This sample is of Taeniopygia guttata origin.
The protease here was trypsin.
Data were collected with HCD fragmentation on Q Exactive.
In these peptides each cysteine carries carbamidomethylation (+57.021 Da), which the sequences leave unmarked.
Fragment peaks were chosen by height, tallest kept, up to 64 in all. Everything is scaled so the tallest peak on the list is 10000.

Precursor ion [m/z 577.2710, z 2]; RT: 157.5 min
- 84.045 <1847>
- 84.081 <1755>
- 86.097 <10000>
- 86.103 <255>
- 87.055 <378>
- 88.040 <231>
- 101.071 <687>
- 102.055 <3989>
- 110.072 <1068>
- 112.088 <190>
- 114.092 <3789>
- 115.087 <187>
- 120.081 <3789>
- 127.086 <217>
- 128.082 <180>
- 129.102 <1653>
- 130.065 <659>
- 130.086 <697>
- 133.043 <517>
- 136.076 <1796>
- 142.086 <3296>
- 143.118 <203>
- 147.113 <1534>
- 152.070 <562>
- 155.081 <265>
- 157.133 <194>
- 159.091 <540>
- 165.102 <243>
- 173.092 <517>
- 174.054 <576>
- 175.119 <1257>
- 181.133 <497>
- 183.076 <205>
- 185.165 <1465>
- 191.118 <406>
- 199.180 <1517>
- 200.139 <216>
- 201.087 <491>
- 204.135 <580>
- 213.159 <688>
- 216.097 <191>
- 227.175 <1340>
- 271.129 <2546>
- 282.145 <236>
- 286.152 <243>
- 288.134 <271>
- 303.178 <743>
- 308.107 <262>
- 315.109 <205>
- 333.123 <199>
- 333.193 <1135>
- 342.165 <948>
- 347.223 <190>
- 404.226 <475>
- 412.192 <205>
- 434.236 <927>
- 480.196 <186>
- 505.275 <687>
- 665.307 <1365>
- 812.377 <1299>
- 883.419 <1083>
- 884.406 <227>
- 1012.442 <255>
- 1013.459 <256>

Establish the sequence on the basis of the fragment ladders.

The precursor at m/z 577.2710 with charge 2+ has a neutral mass of 1152.527 Da.

The y ions, taken from the C-terminus, build up from water plus a proton (19.018):
y1 147.113: +128.095 = K
y2 333.193: +186.080 = W
y3 434.236: +101.043 = T
y4 505.275: +71.039 = A
y5 665.307: +160.032 = C(+57.02)
y6 812.377: +147.070 = F
y7 883.419: +71.042 = A
Subtracting the last y ion from MH+: 270.12 = a gap, left open

Reading from the N-terminal end, the b series starts at a proton (1.007):
b1 142.086: +141.079 = V with the terminal +42.01
b2 271.129: +129.043 = E
b3 342.165: +71.036 = A

Match = (+42.01)-VEAFCATWK, mass (calc.) = 1152.527 Da.

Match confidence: high, 99%
Peaks accounted for: 102.055 immonium E | 114.092 a1+ | 120.081 immonium F | 142.086 b1+ | 271.129 b2+ | 84.045 immonium E-H2O | 84.081 immonium K-NH3 | 129.102 y1-H2O+ | 147.113 y1+ | 665.307 y5+ | 812.377 y6+ | 333.193 y2+ | 883.419 y7+ | 342.165 b3+ | 434.236 y3+ | 130.086 y1-NH3+ | 505.275 y4+ | 159.091 immonium W | 133.043 immonium C(cam) | 315.109 internal CAT-H2O | 333.123 internal CAT